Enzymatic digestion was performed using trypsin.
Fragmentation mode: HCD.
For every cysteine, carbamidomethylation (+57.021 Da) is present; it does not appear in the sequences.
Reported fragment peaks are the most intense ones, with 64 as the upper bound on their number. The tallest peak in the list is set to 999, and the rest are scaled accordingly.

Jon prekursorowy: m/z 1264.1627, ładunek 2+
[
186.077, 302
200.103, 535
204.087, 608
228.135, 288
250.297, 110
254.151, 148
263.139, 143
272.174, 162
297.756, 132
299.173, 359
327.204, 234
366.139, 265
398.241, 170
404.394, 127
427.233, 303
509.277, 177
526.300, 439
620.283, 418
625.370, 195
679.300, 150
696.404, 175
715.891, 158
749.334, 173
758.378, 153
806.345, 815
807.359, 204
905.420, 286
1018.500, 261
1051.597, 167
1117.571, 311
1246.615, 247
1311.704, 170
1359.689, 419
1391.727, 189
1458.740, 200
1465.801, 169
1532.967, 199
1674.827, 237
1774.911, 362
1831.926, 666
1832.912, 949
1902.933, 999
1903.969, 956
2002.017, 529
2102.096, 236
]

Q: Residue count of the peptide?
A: 24 residues in total.

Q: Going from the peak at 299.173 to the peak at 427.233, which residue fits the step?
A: The match is glutamine (Q): gap 128.060, residue mass 128.059.

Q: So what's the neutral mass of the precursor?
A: That works out to 2526.311 Da: (m/z − 1.00728) × 2.

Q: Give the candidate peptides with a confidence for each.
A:
* AQVQVVAGTNTVLEVLVGESTCPR (confidence 99%)

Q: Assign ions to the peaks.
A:
200.103  b_2+
228.135  int. QV
272.174  y_2+
299.173  b_3+
327.204  int. VQV
398.241  int. QVVA
427.233  b_4+
509.277  b_5-NH3+
526.300  b_5+
620.283  y_5+
625.370  b_6+
696.404  b_7+
749.334  y_6+
806.345  y_7+
905.420  y_8+
1018.500  y_9+
1117.571  y_10+
1246.615  y_11+
1359.689  y_12+
1458.740  y_13+
1774.911  y_16+
1831.926  y_17+
1902.933  y_18+
2002.017  y_19+

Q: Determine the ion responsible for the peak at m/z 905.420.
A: The annotation at m/z 905.420 is y_8+, which stands for the last 8 residues (VGESTCPR), charge 1+.

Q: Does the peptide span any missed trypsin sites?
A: No.

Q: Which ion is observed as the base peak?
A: The m/z 1902.933 peak is y_18+, meaning the last 18 residues (AGTNTVLEVLVGESTCPR), charge 1+.